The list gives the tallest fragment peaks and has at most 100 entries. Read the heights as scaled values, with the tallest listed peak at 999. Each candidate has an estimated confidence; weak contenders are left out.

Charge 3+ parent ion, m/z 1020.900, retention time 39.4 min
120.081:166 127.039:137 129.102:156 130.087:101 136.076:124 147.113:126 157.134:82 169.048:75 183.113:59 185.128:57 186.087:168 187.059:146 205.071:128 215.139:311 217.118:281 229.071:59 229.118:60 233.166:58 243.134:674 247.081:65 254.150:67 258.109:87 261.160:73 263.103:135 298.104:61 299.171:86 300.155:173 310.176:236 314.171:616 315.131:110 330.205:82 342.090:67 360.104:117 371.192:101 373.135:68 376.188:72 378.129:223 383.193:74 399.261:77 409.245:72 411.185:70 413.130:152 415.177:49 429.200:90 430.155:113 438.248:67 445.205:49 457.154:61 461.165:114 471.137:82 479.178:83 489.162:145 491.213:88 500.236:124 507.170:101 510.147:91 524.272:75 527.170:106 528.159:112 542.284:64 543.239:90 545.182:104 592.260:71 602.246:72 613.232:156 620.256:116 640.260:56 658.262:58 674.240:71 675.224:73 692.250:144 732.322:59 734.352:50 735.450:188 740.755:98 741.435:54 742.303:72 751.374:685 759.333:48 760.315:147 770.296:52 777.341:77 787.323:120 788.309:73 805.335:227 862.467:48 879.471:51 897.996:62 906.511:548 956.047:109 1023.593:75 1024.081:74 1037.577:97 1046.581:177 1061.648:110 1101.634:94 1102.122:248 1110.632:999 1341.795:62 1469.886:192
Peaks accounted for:
129.102 y1-H2O
130.087 y1-NH3
136.076 Imm-Y
147.113 y1
215.139 a2
243.134 b2
300.155 internal AID
310.176 y2
314.171 b3
371.192 internal AIDA
409.245 y3
429.200 internal EAID
438.248 internal PPSR
524.272 y4
542.284 b5
735.450 y12++
862.467 y7
1101.634 y19-H2O++
1102.122 y19-NH3++
1110.632 y19++
1341.795 y11
1469.886 y12
Call: LEAIDAIDPPSRPTDKPLRLPLQDVYK (confidence 90%)
Formula: C138H226N36O42
Intensity explained: 36%
Bond coverage: 11 of 26
Neutral mass: 3059.678 Da
Termini: one end was not made by the enzyme
Stretches of unproven order: L1-E2, I4-D5, A6-D8, P9-D15, P17-L20, P21-Q23

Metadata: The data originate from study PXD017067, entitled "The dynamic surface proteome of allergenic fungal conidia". Recorded for this sample: organism: Alternaria alternata; material: resting conidia. Digestion was done with trypsin. Instrument: Q Exactive.